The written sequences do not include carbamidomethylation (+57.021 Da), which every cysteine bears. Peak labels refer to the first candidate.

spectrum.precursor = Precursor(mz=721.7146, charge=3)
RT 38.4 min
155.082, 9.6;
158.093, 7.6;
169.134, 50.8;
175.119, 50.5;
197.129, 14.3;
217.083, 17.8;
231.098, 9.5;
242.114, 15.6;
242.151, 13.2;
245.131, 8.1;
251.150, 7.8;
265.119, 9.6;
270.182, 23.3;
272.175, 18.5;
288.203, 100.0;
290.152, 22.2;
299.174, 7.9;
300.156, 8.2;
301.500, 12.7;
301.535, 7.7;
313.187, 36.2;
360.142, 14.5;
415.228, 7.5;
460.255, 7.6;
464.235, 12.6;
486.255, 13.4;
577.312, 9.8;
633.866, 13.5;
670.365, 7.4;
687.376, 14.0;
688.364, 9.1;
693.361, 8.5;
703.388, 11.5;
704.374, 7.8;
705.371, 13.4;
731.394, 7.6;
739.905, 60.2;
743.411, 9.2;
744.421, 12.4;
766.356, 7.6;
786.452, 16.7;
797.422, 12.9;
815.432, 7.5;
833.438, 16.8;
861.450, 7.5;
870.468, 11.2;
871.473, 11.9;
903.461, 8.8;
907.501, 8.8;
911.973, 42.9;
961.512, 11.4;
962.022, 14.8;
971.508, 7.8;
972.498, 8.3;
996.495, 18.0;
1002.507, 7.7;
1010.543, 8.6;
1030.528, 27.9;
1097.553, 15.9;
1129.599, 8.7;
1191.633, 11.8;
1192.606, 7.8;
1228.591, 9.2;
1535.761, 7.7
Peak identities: 175.119 y1 +R, 288.203 y2 +L, 460.255 y4 +GD, 687.376 y6 +QV, 786.452 y7 +V, 633.866 y11^2+, 739.905 y13^2+ +PD, 797.422 y14^2+ +D, 861.450 y15^2+ +Q, 911.973 y16^2+ +T, 961.512 y17^2+ +V, 242.114 b3 +SGP, 158.093 y1-NH3, 731.394 y13-NH3^2+, 903.461 y16-NH3^2+, 962.022 y17^2+ iso1
Top candidate: SGPVTQDPDRQPVVQVGDLR [confident, 99%]
Modifications: none
Precursor error: +6.5 ppm
Matched intensity: 39%
Precursor neutral mass: 2162.122 Da
Order not fixed by the main ion series: S1-P3, P8-D9, R10-V13, Q15-V16, G17-D18

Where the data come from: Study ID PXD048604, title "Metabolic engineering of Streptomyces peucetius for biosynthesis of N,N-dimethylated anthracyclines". The biological source of the sample is Streptomyces peucetius subsp. caesius. Digestion enzyme: trypsin. Note that the data were acquired on Q Exactive HF with HCD fragmentation.